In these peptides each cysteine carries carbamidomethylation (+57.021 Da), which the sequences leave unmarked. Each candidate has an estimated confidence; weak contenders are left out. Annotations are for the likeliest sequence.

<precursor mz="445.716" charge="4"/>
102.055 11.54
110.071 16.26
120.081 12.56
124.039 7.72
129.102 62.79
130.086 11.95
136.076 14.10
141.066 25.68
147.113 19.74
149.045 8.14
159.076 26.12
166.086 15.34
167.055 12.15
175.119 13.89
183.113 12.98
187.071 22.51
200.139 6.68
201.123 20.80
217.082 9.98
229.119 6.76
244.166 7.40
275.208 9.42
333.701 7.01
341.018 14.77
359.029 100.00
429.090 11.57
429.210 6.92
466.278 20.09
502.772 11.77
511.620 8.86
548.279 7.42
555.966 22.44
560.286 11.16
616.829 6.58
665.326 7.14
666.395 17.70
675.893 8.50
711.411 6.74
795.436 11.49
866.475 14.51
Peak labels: -
Candidate: none found
Measured neutral mass: 1778.835 Da

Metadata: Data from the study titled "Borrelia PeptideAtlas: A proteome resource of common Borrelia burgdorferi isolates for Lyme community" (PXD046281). Sample source (organism): Borreliella burgdorferi. Sample conditions: run type: fraction series; strain: B31-5A4; extract: total proteome, high pH reversed-phase fractionation; fraction: fraction 3.